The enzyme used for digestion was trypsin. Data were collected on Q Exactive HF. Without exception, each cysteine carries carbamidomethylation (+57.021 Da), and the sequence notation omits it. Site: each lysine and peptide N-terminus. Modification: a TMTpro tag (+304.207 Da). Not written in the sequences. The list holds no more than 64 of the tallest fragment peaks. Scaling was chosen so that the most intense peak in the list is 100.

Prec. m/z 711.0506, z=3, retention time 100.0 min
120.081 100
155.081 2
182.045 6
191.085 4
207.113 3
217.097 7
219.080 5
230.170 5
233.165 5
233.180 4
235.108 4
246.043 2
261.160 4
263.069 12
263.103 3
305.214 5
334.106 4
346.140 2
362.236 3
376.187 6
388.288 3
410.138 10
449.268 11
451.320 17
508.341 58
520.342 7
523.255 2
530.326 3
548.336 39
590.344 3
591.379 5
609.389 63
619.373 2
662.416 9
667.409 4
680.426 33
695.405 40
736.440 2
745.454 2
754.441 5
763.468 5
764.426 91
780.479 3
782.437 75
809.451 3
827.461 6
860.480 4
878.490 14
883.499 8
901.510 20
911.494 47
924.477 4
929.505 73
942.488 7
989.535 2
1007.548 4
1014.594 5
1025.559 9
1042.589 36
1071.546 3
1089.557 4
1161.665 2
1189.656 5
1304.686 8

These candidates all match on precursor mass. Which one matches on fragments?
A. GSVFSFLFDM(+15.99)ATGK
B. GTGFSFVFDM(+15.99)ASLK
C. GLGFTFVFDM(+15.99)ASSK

GSVFSFLFDM(+15.99)ATGK, labeled A. b and y ions with a match: 16 for A, 2 for B and 2 for C.

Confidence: secure
Peak identities:
- 120.08: imm(F)
- 191.09: int M(+15.99)A-28
- 207.11: int FS-28
- 217.10: int FS-18
- 219.08: int M(+15.99)A
- 233.17: int FL-28
- 235.11: int FS
- 261.16: int FL
- 263.07: int DM(+15.99)
- 263.10: int FD
- 305.21: whole tag
- 334.11: int DM(+15.99)A
- 362.24: b1
- 376.19: int LFD
- 410.14: int FDM(+15.99)
- 449.27: b2
- 451.32: y1
- 508.34: y2
- 520.34: a3
- 523.26: int FLFD
- 530.33: b3-18
- 548.34: b3
- 591.38: y3-18
- 609.39: y3
- 662.42: y4-18
- 667.41: a4
- 680.43: y4
- 695.41: b4
- 754.44: a5
- 763.47: y5-64
- 764.43: b5-18
- 782.44: b5
- 809.45: y5-18
- 827.46: y5
- 878.49: y6-64
- 901.51: a6
- 911.49: b6-18
- 924.48: y6-18
- 929.51: b6
- 942.49: y6
- 1014.59: a7
- 1025.56: y7-64
- 1042.59: b7
- 1071.55: y7-18
- 1089.56: y7
- 1161.67: a8
- 1189.66: b8
- 1304.69: b9